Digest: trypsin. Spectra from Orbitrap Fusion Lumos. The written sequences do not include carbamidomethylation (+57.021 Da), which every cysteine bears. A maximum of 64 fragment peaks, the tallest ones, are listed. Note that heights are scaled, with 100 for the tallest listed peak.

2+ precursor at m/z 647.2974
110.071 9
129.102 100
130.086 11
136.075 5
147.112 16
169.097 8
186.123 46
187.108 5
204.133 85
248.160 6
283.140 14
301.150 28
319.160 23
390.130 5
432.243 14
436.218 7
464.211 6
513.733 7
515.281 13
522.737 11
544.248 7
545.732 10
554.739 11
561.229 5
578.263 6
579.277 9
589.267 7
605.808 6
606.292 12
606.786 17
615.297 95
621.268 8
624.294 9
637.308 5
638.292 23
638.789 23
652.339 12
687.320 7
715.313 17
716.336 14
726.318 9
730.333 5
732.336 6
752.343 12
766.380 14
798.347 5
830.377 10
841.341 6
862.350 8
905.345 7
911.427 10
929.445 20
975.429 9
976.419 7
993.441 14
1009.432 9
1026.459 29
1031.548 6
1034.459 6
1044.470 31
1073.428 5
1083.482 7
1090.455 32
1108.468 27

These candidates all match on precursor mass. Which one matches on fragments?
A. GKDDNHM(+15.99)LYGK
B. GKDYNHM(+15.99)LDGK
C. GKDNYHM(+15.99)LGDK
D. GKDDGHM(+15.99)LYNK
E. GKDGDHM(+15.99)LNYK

Answer: B
Ion types: b and y; matched: 10 for A, 18 for B, 14 for C, 6 for D and 6 for E.

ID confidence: 0.99
Labelled peaks: 129.10 [y(1)-H2O], 615.30 [precursor-CH4SO++], 204.13 [y(2)], 186.12 [b(2)], 1090.46 [b(9)], 1044.47 [y(9)-CH4SO], 1026.46 [b(9)-CH4SO], 301.15 [b(3)], 1108.47 [y(9)], 638.79 [precursor-H2O++ 13C], 638.29 [precursor-H2O++], 319.16 [y(3)], 929.45 [y(8)-CH4SO], 715.31 [b(6)], 147.11 [y(1)], 716.34 [y(6)], 432.24 [y(4)], 993.44 [y(8)], 766.38 [y(7)-CH4SO], 283.14 [b(3)-H2O], 515.28 [y(5)-CH4SO], 652.34 [y(6)-CH4SO], 522.74 [y(9)-CH4SO++], 130.09 [y(1)-NH3], 554.74 [y(9)++], 830.38 [y(7)], 545.73 [b(9)++], 911.43 [b(8)-CH4SO], 975.43 [b(8)], 579.28 [y(5)], 110.07 [imm. H], 862.35 [b(7)], 169.10 [b(2)-NH3], 687.32 [a(6)], 976.42 [y(8)-NH3], 1083.48 [b(10)-CH4SO], 436.22 [a(4)], 464.21 [b(4)], 561.23 [b(5)-NH3], 1073.43 [b(9)-NH3], 187.11 [y(2)-NH3], 136.08 [imm. Y], 798.35 [b(7)-CH4SO]